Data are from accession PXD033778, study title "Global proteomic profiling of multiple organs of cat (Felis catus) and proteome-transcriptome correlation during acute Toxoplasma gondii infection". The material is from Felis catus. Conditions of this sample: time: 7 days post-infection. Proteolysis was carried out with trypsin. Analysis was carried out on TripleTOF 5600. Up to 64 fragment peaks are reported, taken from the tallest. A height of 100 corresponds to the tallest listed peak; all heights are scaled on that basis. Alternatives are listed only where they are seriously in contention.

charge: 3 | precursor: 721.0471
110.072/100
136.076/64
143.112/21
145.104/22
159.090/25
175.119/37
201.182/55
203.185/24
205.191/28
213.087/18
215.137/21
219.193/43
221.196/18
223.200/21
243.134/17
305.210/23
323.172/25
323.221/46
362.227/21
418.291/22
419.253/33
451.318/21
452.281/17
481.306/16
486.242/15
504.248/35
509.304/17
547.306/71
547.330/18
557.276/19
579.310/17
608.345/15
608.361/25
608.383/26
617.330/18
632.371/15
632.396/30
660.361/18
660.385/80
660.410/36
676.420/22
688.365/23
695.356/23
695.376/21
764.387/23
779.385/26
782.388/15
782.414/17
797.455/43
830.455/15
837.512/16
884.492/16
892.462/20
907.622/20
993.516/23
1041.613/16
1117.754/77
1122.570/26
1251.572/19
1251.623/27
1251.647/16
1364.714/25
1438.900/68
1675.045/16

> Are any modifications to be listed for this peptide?
Yes, it bears an iTRAQ 8-plex tag on the N-terminus.

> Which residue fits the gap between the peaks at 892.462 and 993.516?
The gap amounts to 101.054; the matching residue is threonine (T) at residue mass 101.048.

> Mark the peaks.
y1 +R (175.119) | y4 +FWA (579.310) | y6 +AE (779.385) | y7 +L (892.462) | y8 +T (993.516) | y9 +E (1122.570) | y10 +E (1251.623) | b3 +[iTRAQ8plex]-GAN (547.306) | b4 +L (660.410) | b5 +H (797.455) | b9-H2O (1251.647) | immonium H (110.072) | immonium W (159.090)

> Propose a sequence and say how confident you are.
[iTRAQ8plex]-GANLHLEETLAEFWAR - very strong

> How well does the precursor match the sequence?
Theoretical m/z = 721.0496, thus error = -3.5 ppm.